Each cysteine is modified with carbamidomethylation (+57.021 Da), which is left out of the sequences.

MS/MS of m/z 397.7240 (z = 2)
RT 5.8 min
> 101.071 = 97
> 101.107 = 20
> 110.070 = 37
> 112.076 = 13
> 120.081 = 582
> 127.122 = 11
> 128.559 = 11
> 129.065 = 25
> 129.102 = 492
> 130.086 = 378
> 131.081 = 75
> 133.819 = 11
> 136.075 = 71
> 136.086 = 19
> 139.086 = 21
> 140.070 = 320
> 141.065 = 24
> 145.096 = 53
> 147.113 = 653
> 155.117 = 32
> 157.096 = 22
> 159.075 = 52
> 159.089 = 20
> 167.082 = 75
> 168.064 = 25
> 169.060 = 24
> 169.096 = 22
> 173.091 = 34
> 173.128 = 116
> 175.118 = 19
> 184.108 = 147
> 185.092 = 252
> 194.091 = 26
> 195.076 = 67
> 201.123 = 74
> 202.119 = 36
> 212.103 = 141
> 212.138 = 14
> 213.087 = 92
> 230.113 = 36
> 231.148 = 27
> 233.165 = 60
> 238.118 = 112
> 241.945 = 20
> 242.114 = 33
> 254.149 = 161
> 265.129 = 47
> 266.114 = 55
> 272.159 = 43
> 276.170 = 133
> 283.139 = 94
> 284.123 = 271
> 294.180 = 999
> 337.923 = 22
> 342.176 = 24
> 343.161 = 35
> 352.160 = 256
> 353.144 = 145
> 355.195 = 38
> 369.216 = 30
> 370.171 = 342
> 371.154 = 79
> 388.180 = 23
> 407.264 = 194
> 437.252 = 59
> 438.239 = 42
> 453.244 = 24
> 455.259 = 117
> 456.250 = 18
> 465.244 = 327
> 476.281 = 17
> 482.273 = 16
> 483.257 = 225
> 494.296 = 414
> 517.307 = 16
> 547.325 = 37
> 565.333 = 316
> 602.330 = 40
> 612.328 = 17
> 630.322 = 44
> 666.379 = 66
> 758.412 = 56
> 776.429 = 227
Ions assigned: y1+ +K (147.113) | y2+ +F (294.180) | y3+ +I (407.264) | y4+ +S (494.296) | y5+ +A (565.333) | y6+ +T (666.379) | b2+ +QT (230.113) | b4+ +AS (388.180) | y1-H2O+ (129.102) | y1-NH3+ (130.086) | y2-H2O+ (276.170) | y4-H2O+ (476.281) | y5-H2O+ (547.325) | b2-H2O+ (212.103) | b2-NH3+ (213.087) | b3-H2O+ (283.139) | b3-NH3+ (284.123) | b4-H2O+ (370.171) | b4-NH3+ (371.154) | b5-H2O+ (483.257) | b6-H2O+ (630.322) | a1+ (101.071) | a2+ (202.119) | int. AS-CO (131.081) | int. AS-H2O (141.065) | int. TA-CO (145.096) | int. AS (159.075) | int. TA (173.091) | int. SI-CO (173.128) | int. SI (201.123) | int. ASI-H2O (254.149) | int. ASI (272.159) | K immonium (101.107) | F immonium (120.081)
Best hit: QTASIFK
Estimated confidence: near certain, 99%
Also possible: nothing close
Molecular formula: C36H59N9O11; Theoretical neutral mass: 793.4334 Da; Error: +0.1 ppm; Share of listed intensity explained: 67%; Bond coverage: 6 of 6; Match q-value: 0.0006; Precursor neutral mass: 793.433 Da; Stretches of unproven order: none

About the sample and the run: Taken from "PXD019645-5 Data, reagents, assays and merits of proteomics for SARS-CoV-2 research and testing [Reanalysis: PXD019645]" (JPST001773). The sample was digested using trypsin. The instrument used was Orbitrap Fusion Lumos.